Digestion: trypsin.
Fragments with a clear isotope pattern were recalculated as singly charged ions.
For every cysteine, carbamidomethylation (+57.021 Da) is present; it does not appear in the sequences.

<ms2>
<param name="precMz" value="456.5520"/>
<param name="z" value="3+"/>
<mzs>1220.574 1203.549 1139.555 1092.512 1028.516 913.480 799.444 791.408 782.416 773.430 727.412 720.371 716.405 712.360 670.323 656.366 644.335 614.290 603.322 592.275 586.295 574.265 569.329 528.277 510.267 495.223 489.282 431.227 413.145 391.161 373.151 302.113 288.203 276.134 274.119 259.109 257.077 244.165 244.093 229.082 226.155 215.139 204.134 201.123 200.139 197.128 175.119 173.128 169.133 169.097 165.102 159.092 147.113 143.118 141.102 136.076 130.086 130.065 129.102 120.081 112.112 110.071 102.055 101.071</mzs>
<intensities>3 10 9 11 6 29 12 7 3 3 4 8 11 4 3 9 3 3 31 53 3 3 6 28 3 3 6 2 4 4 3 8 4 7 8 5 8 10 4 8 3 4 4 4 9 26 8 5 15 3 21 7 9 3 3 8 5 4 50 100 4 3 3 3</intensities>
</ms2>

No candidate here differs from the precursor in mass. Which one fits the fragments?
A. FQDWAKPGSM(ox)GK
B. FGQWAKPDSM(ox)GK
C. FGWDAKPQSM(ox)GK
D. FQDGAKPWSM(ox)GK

Candidate A. For the b and y ions, the match counts are 10 for A, 3 for B, 4 for C and 6 for D.

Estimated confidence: 0.99
Fragment annotation: 101.071 (Imm-Q), 120.081 (Imm-F), 129.102 (y1-H2O), 130.086 (y1-NH3), 147.113 (y1), 159.092 (Imm-W), 204.134 (y2), 259.109 (b2-NH3), 276.134 (b2), 373.151 (b3-H2O), 391.161 (b3), 431.227 (y5-CH4SO), 495.223 (y5), 528.277 (y6-CH4SO), 574.265 (y6-H2O), 592.275 (y6), 720.371 (y7), 727.412 (y8-CH4SO), 791.408 (y8), 1028.516 (y10-CH4SO), 1092.512 (y10), 1220.574 (y11)